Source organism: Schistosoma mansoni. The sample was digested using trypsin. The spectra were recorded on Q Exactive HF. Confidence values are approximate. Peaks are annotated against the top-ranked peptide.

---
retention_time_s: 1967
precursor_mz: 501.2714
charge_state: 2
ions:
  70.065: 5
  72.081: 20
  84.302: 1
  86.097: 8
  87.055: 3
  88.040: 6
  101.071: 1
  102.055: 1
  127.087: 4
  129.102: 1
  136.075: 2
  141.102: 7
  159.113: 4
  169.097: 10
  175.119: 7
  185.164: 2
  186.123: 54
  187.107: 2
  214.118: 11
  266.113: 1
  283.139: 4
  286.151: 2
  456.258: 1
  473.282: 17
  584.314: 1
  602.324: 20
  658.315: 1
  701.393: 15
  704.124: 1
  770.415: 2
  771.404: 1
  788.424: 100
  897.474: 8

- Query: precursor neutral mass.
  The m/z less the proton mass (1.00728), all multiplied by 2, is 1000.528 Da.

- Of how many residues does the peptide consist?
  It has 9 residues.

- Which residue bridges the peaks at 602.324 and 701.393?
  With a residue mass of 99.068, valine (V) matches the gap of 99.069.

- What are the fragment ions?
  175.119 (y(1) +R), 473.282 (y(4) +GLQ), 602.324 (y(5) +E), 701.393 (y(6) +V), 788.424 (y(7) +S), 214.118 (b(2) +NV), 286.151 (y(2)-NH3), 456.258 (y(4)-NH3), 584.314 (y(5)-H2O), 770.415 (y(7)-H2O), 771.404 (y(7)-NH3), 283.139 (b(3)-H2O), 87.055 (a(1)), 186.123 (a(2)), 159.113 (internal VS-CO), 169.097 (internal VS-H2O), 187.107 (internal VS), 72.081 (Imm-V), 86.097 (Imm-L/I), 101.071 (Imm-Q), 102.055 (Imm-E)

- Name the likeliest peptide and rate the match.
  * NVSVEGLQR, 99%